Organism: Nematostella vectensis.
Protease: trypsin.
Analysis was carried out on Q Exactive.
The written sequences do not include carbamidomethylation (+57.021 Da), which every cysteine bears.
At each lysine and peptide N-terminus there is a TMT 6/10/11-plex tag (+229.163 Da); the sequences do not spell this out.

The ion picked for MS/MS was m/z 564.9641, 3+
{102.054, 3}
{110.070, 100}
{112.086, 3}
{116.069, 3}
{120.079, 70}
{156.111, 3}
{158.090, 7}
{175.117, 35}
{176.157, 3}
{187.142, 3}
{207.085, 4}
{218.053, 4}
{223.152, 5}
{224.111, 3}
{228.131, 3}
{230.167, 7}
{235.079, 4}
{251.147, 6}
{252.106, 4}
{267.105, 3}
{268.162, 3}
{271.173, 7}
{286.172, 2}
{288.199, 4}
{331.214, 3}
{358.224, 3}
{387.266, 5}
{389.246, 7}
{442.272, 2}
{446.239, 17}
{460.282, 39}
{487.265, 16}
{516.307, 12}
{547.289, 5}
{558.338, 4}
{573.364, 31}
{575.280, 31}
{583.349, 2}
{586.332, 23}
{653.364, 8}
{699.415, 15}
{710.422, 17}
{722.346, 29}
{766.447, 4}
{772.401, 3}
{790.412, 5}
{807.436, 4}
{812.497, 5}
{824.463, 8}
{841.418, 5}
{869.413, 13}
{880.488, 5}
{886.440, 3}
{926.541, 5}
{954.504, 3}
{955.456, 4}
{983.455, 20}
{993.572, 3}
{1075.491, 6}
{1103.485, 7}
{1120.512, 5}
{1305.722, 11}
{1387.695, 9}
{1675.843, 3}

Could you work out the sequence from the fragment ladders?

Neutral mass 1691.870 Da (precursor m/z 564.9641, 3+).

Series: y; read from: C-terminus; start: water plus a proton (19.018):
y1 175.117: +156.099 = R
y2 288.199: +113.082 = L/I
y3 389.246: +101.047 = T
y4 460.282: +71.036 = A
y5 573.364: +113.082 = L/I
y6 710.422: +137.058 = H
y7 824.463: +114.041 = N
End of the y ladder to MH+: 868.41 = an unresolved gap

Take a proton (1.007) as the start and read the b series from the N-terminus:
b1 331.214: +330.207 = T with the terminal +229.16
b2 446.239: +115.025 = D
b3 575.280: +129.041 = E
b4 722.346: +147.066 = F
b5 869.413: +147.067 = F
b6 983.455: +114.042 = N
b7 1120.512: +137.057 = H

Peptide: TDEFFNHLATLR | calculated mass: 1691.883 Da. The mass differences alone cannot distinguish L from I.

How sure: confident, 99%
Explained peaks:
mz,ion
110.070,imm. H
120.079,imm. F
460.282,y(4)
175.117,y(1)
575.280,b(3)
573.364,y(5)
722.346,b(4)
983.455,b(6)
446.239,b(2)
710.422,y(6)
869.413,b(5)
824.463,y(7)
230.167,tag ion
158.090,y(1)-NH3
271.173,y(2)-NH3
389.246,y(3)
1103.485,b(7)-NH3
251.147,internal-HL
223.152,internal-HL-CO
841.418,a(5)
547.289,a(3)
1120.512,b(7)
955.456,a(6)
252.106,internal-NH
288.199,y(2)
807.436,y(7)-NH3
112.086,imm. R-NH3
224.111,internal-NH-CO
268.162,internal-LAT-H2O
331.214,b(1)
102.054,imm. E
954.504,y(8)-NH3
286.172,internal-LAT
442.272,y(4)-H2O